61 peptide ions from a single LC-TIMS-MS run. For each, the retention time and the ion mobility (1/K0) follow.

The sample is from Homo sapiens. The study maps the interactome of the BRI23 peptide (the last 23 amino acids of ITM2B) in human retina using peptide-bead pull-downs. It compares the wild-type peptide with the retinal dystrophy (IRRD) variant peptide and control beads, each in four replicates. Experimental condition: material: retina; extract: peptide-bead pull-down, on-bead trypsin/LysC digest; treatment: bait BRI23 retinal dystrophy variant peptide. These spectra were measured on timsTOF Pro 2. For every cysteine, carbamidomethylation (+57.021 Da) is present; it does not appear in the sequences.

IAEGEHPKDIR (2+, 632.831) RT 6.5 min; 1/K0 = 0.938
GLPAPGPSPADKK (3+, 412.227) RT 7.0 min; 1/K0 = 0.750
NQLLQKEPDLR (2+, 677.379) RT 16.4 min; 1/K0 = 0.993
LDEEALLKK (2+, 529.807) RT 17.4 min; 1/K0 = 0.894
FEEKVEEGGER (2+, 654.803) RT 8.4 min; 1/K0 = 0.966
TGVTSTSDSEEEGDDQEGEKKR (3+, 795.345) RT 5.9 min; 1/K0 = 0.907
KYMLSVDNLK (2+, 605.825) RT 22.5 min; 1/K0 = 0.965
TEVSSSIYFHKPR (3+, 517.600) RT 15.6 min; 1/K0 = 0.800
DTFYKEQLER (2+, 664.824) RT 16.0 min; 1/K0 = 0.984
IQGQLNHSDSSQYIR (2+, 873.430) RT 13.0 min; 1/K0 = 1.066
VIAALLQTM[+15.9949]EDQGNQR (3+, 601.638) RT 35.9 min; 1/K0 = 0.865
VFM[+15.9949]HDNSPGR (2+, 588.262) RT 8.8 min; 1/K0 = 0.886
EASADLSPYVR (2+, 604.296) RT 19.8 min; 1/K0 = 0.918
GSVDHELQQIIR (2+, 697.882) RT 27.2 min; 1/K0 = 1.009
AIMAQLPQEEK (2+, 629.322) RT 20.1 min; 1/K0 = 0.938
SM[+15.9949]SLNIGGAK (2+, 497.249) RT 19.7 min; 1/K0 = 0.822
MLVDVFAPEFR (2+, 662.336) RT 40.4 min; 1/K0 = 0.955
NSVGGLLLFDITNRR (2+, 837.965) RT 39.5 min; 1/K0 = 1.154
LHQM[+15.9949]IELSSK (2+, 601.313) RT 16.5 min; 1/K0 = 0.939
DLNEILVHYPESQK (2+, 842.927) RT 30.9 min; 1/K0 = 1.117
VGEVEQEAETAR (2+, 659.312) RT 10.5 min; 1/K0 = 0.947
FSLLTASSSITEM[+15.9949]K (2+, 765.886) RT 36.3 min; 1/K0 = 1.055
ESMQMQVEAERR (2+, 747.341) RT 12.9 min; 1/K0 = 1.014
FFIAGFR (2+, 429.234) RT 34.0 min; 1/K0 = 0.762
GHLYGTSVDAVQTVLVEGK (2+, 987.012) RT 31.3 min; 1/K0 = 1.161
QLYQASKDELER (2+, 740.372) RT 13.2 min; 1/K0 = 1.056
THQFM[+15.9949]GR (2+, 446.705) RT 4.8 min; 1/K0 = 0.765
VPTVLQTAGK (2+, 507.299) RT 16.5 min; 1/K0 = 0.839
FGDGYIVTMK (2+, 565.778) RT 27.0 min; 1/K0 = 0.894
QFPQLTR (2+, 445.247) RT 20.0 min; 1/K0 = 0.803
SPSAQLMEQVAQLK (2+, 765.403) RT 34.1 min; 1/K0 = 1.067
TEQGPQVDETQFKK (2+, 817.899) RT 12.3 min; 1/K0 = 1.055
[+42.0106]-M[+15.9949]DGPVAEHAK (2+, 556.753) RT 13.0 min; 1/K0 = 0.879
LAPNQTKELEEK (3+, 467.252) RT 9.9 min; 1/K0 = 0.759
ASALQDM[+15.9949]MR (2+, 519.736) RT 22.7 min; 1/K0 = 0.827
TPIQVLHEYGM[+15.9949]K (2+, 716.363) RT 22.1 min; 1/K0 = 1.049
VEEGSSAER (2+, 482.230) RT 12.1 min; 1/K0 = 0.820
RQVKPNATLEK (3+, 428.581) RT 6.1 min; 1/K0 = 0.805
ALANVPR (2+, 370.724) RT 9.9 min; 1/K0 = 0.753
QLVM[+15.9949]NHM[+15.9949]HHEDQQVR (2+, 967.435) RT 8.6 min; 1/K0 = 1.136
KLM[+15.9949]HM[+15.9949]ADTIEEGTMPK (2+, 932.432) RT 20.0 min; 1/K0 = 1.142
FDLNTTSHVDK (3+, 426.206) RT 14.8 min; 1/K0 = 0.760
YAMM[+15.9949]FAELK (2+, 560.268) RT 33.7 min; 1/K0 = 0.893
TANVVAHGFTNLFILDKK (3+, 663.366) RT 34.9 min; 1/K0 = 0.947
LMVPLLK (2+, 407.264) RT 33.3 min; 1/K0 = 0.807
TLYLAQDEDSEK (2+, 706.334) RT 16.8 min; 1/K0 = 0.995
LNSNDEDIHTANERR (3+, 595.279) RT 7.2 min; 1/K0 = 0.827
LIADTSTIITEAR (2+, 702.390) RT 27.5 min; 1/K0 = 1.004
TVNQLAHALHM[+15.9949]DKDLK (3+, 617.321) RT 24.8 min; 1/K0 = 0.889
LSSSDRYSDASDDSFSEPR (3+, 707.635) RT 14.6 min; 1/K0 = 0.913
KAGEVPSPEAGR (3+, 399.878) RT 7.8 min; 1/K0 = 0.753
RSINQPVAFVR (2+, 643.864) RT 18.2 min; 1/K0 = 0.953
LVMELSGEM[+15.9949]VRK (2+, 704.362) RT 25.1 min; 1/K0 = 1.026
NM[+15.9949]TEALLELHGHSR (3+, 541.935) RT 25.6 min; 1/K0 = 0.828
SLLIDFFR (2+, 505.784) RT 42.2 min; 1/K0 = 0.876
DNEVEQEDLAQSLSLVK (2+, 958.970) RT 35.9 min; 1/K0 = 1.198
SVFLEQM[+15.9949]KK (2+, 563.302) RT 17.8 min; 1/K0 = 0.914
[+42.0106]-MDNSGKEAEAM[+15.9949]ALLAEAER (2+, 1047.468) RT 40.3 min; 1/K0 = 1.234
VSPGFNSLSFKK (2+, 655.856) RT 22.5 min; 1/K0 = 0.984
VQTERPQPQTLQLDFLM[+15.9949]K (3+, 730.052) RT 36.3 min; 1/K0 = 0.896
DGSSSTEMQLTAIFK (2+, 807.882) RT 38.0 min; 1/K0 = 1.044